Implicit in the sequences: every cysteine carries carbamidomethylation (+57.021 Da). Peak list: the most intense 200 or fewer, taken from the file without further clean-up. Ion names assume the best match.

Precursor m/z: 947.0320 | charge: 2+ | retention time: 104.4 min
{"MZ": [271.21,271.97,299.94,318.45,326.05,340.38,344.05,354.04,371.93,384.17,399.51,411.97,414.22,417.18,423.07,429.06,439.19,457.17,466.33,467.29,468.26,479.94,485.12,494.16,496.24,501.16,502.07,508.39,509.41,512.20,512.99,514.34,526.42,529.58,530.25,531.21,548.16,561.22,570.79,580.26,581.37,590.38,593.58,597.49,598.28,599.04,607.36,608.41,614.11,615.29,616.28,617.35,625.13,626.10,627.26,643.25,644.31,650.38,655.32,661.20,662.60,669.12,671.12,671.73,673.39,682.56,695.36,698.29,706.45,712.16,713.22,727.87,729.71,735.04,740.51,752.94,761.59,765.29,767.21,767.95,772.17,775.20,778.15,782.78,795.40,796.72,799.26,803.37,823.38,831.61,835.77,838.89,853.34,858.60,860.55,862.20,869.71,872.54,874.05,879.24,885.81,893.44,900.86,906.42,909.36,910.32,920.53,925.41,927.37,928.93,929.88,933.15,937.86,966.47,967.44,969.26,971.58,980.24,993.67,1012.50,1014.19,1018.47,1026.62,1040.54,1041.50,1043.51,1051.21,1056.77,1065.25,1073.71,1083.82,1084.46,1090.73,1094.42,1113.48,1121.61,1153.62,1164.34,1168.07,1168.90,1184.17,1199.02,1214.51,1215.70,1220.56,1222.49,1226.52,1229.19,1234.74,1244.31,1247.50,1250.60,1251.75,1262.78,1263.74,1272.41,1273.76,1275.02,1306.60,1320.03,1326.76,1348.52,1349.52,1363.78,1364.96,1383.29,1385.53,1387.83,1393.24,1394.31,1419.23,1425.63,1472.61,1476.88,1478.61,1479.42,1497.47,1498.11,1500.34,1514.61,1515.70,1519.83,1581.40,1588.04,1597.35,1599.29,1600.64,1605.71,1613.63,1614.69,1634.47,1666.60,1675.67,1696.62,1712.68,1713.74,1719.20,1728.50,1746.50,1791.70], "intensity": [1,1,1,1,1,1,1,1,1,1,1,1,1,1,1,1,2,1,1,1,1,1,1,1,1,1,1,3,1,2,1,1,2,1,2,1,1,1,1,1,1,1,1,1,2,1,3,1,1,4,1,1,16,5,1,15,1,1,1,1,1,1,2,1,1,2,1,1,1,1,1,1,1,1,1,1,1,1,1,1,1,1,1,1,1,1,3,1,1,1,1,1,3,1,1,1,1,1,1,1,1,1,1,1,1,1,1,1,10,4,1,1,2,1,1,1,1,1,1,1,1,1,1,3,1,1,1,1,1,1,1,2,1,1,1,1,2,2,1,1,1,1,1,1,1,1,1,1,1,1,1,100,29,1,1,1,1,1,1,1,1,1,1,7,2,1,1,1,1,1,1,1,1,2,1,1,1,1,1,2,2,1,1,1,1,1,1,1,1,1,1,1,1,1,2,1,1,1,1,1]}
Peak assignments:
1250.60	y10
1251.75	y10+i
625.13	b5-H2O
643.25	b5
927.37	y7
1363.78	y11
626.10	b5-H2O+i
615.29	a5
799.26	y6
1040.54	y8
508.39	y4
853.34	b7
1712.68	b14
1364.96	y11+i
1514.61	b12
1476.88	y12
1515.70	b12+i
644.31	b5+i
1713.74	b14+i
509.41	y4+i
1041.50	y8+i
Candidates:
- WTELLPLIQQYEVVR(+6.02): 99%
Formula: C83[13C]6H139N21O24 | Theoretical neutral mass: 1892.0503 Da | Precursor error: -0.5 ppm | Explained intensity: 64% | From protein: Ribonuclease inhibitor (Rnh1, Q91VI7) | Position in protein: 15-29

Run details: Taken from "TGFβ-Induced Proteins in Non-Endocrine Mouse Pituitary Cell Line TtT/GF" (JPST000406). organism=Mus musculus. Recorded for this sample: strain: TtT/GF; material: cultured cells; silac mix: vehicle (light) and TGFβ (heavy); fraction: fraction 4. The proteins had been digested by trypsin. Tandem mass spectra were obtained on LTQ Orbitrap. Fragment masses are of low resolution, good to about 0.5 m/z.